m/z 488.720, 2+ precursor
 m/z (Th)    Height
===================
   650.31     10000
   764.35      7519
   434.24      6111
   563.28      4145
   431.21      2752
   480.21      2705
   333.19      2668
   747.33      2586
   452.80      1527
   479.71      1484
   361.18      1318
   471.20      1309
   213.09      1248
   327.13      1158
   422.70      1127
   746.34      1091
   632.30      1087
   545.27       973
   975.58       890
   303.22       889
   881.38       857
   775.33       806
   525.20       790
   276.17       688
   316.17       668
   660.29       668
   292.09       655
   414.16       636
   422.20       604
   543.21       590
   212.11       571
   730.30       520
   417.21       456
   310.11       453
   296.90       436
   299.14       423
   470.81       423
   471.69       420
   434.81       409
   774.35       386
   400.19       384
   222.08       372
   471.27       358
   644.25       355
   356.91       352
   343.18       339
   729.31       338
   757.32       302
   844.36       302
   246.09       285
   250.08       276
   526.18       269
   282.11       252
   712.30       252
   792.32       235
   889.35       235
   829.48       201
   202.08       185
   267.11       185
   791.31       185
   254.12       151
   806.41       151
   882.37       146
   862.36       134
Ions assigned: 276.17 -> y2+, 333.19 -> y3+, 434.24 -> y4+, 563.28 -> y5+, 650.31 -> y6+, 764.35 -> y7+, 431.21 -> y8++, 213.09 -> b2+, 327.13 -> b3+, 414.16 -> b4+, 543.21 -> b5+, 644.25 -> b6+, 316.17 -> y3-NH3+, 417.21 -> y4-NH3+, 545.27 -> y5-H2O+, 632.30 -> y6-H2O+, 746.34 -> y7-H2O+, 747.33 -> y7-NH3+, 422.20 -> y8-H2O++, 422.70 -> y8-NH3++, 310.11 -> b3-NH3+, 525.20 -> b5-H2O+, 526.18 -> b5-NH3+, 479.71 -> precursor-H2O++, 480.21 -> precursor-NH3++
Top hit: DPNSETGTR (prob. 99%)
PTMs: none
Monoisotopic mass: 975.4258 Da
Observed mass: 975.425 Da
Order not fixed by the main ion series: T8-R9

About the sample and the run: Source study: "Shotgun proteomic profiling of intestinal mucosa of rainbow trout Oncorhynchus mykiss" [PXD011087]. This one is from Oncorhynchus mykiss. Experimental condition: material: posterior intestinal mucosa; treatment: mock exposure (sterile tryptic soya broth); time: 3 days post exposure; extract: FASP tryptic digest. Proteins were proteolysed with trypsin. Instrument used: TripleTOF 5600.